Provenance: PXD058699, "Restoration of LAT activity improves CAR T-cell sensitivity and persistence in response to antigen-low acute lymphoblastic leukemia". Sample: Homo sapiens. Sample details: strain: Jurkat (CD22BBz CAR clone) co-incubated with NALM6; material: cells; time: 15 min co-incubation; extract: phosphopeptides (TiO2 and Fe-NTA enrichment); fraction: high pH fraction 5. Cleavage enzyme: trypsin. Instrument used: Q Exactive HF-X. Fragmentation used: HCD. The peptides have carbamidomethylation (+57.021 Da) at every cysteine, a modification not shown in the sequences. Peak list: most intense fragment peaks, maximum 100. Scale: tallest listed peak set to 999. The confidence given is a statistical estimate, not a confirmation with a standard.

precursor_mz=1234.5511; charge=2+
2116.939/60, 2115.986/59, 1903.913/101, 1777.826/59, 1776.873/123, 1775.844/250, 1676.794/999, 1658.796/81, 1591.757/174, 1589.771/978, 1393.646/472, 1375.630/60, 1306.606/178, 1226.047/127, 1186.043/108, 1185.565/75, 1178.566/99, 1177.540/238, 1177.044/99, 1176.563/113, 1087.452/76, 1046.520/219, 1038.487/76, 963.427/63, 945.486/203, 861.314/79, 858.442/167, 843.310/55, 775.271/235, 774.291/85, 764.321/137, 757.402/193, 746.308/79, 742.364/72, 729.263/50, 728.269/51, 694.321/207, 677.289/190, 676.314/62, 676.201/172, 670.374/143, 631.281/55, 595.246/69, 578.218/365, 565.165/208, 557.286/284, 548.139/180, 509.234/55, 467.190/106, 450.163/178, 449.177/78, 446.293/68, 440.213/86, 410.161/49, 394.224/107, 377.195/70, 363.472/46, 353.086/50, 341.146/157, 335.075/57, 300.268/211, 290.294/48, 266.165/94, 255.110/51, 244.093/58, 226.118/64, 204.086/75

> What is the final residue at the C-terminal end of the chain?
K, that is, lysine.

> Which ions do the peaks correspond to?
244.093: internal-DQ
255.110: b3-H3PO4
266.165: y2
335.075: b3-H2O
341.146: internal-PDQ
353.086: b3
377.195: y3-NH3
394.224: y3
440.213: internal-PDQV
467.190: b5-H3PO4
548.139: b5-NH3
557.286: y4
565.165: b5
595.246: b6-H3PO4
670.374: y5
676.201: b6-NH3
694.321: b7-H3PO4
757.402: y6
774.291: b7-H2O
775.271: b7-NH3
858.442: y7
861.314: b8-H2O
945.486: y8
1046.520: y9
1185.565: p-H3PO4^2
1226.047: p-NH3^2
1306.606: y11
1375.630: y12-H2O
1393.646: y12
1589.771: y14
1658.796: y15-H2O
1676.794: y15
1775.844: y16
1903.913: y17
2115.986: y19

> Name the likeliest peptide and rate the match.
QGS(+79.97)PDQVSPVSEMTSTSLYQDK(+4.03) 99%

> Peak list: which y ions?
y2, y3, y4, y5, y6, y7, y8, y9, y11, y12, y14, y15, y16, y17 and y19.

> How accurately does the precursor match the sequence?
Error in ppm: +4.6 (calculated m/z 1234.5455).